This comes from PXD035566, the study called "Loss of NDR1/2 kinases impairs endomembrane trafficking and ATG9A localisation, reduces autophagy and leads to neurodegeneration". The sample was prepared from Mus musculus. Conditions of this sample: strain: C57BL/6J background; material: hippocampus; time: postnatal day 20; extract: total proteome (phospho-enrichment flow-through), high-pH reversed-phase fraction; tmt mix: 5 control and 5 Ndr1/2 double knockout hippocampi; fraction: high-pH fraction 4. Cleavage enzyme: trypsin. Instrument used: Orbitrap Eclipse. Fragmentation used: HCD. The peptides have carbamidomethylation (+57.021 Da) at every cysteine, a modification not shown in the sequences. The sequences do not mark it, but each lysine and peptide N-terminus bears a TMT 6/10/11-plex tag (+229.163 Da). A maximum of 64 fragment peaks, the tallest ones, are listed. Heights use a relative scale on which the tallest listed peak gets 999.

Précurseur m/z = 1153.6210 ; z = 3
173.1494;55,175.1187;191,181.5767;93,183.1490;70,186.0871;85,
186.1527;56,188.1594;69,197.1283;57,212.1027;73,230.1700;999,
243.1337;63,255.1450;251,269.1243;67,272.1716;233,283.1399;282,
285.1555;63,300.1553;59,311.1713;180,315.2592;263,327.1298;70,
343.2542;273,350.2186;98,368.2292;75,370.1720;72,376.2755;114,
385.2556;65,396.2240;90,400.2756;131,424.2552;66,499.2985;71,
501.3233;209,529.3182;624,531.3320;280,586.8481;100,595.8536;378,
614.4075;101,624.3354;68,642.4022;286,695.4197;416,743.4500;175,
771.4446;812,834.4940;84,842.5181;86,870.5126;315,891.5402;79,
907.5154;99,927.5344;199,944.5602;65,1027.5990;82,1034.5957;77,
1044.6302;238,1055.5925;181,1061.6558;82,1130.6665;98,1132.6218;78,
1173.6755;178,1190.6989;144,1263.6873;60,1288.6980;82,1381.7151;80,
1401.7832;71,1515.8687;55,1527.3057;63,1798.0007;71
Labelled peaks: intact tag (230.17); b5+ (771.44); b3+ (529.32); y6+ (695.42); y10++ (595.85); b6+ (870.51); b4+ (642.40); int PGQ (283.14); y9++ (531.33); b1+ (343.25); a1+ (315.26); y2-NH3+ (255.15); y9-NH3+ (1044.63); y2+ (272.17); a3+ (501.32); b7+ (927.53); y1+ (175.12); b8+ (1055.59); int PVN (311.17); y10-NH3+ (1173.68); a5+ (743.45); y10+ (1190.70); b2+ (400.28); a4+ (614.41); y10-H2O++ (586.85); y16++ (907.52); int PGQI (396.22); a6+ (842.52); int GQ (186.09); y7-NH3+ (834.49); a8+ (1027.60); y11-NH3+ (1288.70); y9+ (1061.66); b11-CH4SO+ (1381.72); y3-NH3+ (368.23); int SPGQ (370.17); y12-NH3+ (1401.78); y4+ (499.30); int PGQIID (624.34); int PVNI (424.26); y3+ (385.26); int VGQ (285.16); int EL (243.13); int GEL (300.16); int PV (197.13)
First choice: IGELEVGQM[+15.9949]ENISPGQIIDEPIRPVNIPR, 0.99
Formula: C148[13C]4H253N40[15N]O48S | Theoretical neutral mass: 3457.8442 Da | Precursor error: -0.9 ppm | Cleavages seen: 16 of 28 | Protein's organism: Mus musculus | Precursor neutral mass: 3457.841 Da